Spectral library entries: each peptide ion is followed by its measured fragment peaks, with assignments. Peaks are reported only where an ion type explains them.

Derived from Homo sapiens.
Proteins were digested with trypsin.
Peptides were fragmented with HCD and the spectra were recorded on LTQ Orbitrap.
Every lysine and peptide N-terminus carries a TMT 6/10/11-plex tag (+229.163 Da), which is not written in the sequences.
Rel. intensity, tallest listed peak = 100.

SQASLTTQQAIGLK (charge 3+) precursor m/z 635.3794
200.103	7 int. QA,
230.114	17 int. TQ,
230.171	59 whole tag,
257.125	8 int. QQ,
302.169	7 int. SLT,
376.276	62 y1,
445.262	14 b2,
488.305	7 a3,
489.360	22 y2,
516.299	25 b3,
546.382	100 y3,
585.320	17 b4-18,
603.328	60 b4,
659.466	42 y4,
688.421	11 a5,
698.404	8 b5-18,
716.415	52 b5,
730.504	23 y5,
799.452	15 b6-18,
817.462	33 b6,
858.563	6 y6,
900.498	11 b7-18,
918.511	13 b7,
1046.568	10 b8
Conf.: confident

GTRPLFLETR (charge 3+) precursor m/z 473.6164
112.087	32 imm. R-17,
120.081	57 imm. F,
158.092	31 y1-17,
175.119	66 y1,
183.149	21 int. PL-28,
211.144	12 int. PL,
230.170	59 whole tag,
259.140	16 y2-17,
272.674	14 b3^2,
276.167	100 y2,
287.192	10 b1,
312.687	17 b4-17^2,
388.239	18 b2,
405.210	13 y3,
451.277	25 b6^2,
507.820	18 b7^2,
518.294	29 y4,
527.314	68 b3-17,
572.339	24 b8^2,
665.362	44 y5,
737.451	23 b5-17,
778.447	15 y6,
875.499	46 y7
Conf.: confident

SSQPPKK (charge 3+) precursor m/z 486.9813
230.170	100 whole tag,
289.208	8 a1,
317.203	8 b1,
376.276	16 y1,
404.235	13 b2,
464.324	41 y4^2,
504.299	17 a3,
532.294	36 b3,
830.588	8 y3,
927.637	13 y4
Conf.: confident

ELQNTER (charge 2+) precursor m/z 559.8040
112.087	15 imm. R-17,
158.092	17 y1-17,
175.119	100 y1,
230.170	45 whole tag,
231.098	6 int. TE,
242.150	10 int. LQ,
243.109	5 int. QN,
287.134	6 y2-17,
304.162	7 y2,
331.218	21 a1,
359.213	43 b1,
405.210	8 y3,
444.302	10 a2,
472.297	41 b2,
502.226	10 y4-17,
519.252	8 y4,
572.360	8 a3,
600.356	48 b3,
647.311	7 y5,
686.404	7 a4,
714.398	32 b4,
760.395	32 y6,
787.455	8 a5,
797.436	7 b5-18,
815.447	8 b5
Conf.: confident

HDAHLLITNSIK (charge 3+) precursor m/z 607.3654
110.071	92 imm. H,
181.108	5 int. AH-28,
209.104	4 int. AH,
216.098	5 int. TN,
230.171	74 whole tag,
345.680	100 b4^2,
367.230	9 b1,
376.276	63 y1,
402.222	31 b5^2,
458.762	8 b6^2,
482.257	35 b2,
489.361	13 y2,
553.294	58 b3,
576.393	14 y3,
662.359	9 a4,
690.354	33 b4,
690.436	15 y4,
791.484	27 y5,
803.439	6 b5,
904.566	10 y6
Conf.: confident

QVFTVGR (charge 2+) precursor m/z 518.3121
112.087	22 imm. R-17,
120.081	42 imm. F,
158.092	39 y1-17,
175.119	86 y1,
215.114	26 y2-17,
230.170	100 whole tag,
232.141	19 y2,
314.182	14 y3-17,
330.181	12 int. VFT-18,
330.233	26 a1,
331.209	9 y3,
348.191	8 int. VFT,
358.229	59 b1,
429.302	11 a2,
432.257	11 y4,
457.297	62 b2,
576.371	11 a3,
579.326	15 y5,
604.367	41 b3,
677.419	7 a4,
678.392	20 y6,
687.403	17 b4-18,
705.414	45 b4
Conf.: confident